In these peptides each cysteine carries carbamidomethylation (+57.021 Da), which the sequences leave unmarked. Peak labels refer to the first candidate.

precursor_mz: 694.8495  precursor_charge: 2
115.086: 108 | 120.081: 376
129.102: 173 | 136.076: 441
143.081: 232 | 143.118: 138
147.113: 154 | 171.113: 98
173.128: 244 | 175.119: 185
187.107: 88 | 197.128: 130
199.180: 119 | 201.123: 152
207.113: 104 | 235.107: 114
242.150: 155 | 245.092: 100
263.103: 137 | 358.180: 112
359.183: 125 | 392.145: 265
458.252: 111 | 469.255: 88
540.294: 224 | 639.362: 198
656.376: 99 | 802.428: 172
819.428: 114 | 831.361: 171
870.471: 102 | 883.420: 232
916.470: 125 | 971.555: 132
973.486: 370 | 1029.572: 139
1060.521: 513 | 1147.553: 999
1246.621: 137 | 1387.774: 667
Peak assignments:
1147.553	y10
1060.521	y9
136.076	imm(Y)
120.081	imm(F)
973.486	y8
143.081	b2
540.294	y4
639.362	y5
175.119	y1
802.428	y6
242.150	b3
143.118	int. AV-CO
1246.621	y11
916.470	y7
115.086	a2
171.113	int. AV
187.107	int. VS
469.255	y3
Ranked matches:
1. AAVSSGNYVAFFR (99%)
Chemical formula: C64H93N17O18 | Precursor mass error: -2.9 ppm | Bonds covered: 10 of 12 | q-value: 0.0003 | Stretches of unproven order: none

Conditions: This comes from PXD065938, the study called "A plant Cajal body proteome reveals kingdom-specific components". Sample species: Nicotiana benthamiana. The proteins were cleaved with trypsin. The software merged each recognised isotope cluster into one peak at charge 1.